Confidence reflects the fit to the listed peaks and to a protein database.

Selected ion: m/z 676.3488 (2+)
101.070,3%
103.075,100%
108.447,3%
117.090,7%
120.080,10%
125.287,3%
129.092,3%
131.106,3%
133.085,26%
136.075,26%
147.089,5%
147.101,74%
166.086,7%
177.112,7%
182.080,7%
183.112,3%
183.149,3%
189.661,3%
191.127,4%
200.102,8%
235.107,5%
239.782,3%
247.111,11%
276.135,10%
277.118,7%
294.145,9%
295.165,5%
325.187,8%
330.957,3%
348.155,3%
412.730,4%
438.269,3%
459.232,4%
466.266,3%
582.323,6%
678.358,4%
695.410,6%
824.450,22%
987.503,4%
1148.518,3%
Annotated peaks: 101.070 is immonium Q, 120.080 is immonium F, 136.075 is immonium Y, 166.086 is y1, 276.135 is y2-H2O, 277.118 is y2-NH3, 294.145 is y2, 325.187 is b3, 348.155 is y3-NH3, 582.323 is b6, 695.410 is b7, 824.450 is b8, 987.503 is b9
Leading candidate: NPISGLLEYAQF [99%]
Modified residues: none
Theoretical neutral mass: 1350.6820 Da
Error: +0.8 ppm
Backbone bonds with an ion: 7 of 11
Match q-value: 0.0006
Protein: Double-stranded RNA-specific adenosine deaminase (ADAR, P55265)
Position in protein: 503-514
Protein's organism: Homo sapiens
Specificity: one end was not made by the enzyme
Order not fixed by the main ion series: N1-I3, S4-L6

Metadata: Material from Homo sapiens was analysed. The sample: strain: HEK293T; material: cells; genotype: overexpression of FLAG-tagged LARS; extract: anti-FLAG affinity purification, in-gel digest of LARS band. The protease here was trypsin. For these measurements the instrument was Orbitrap Eclipse.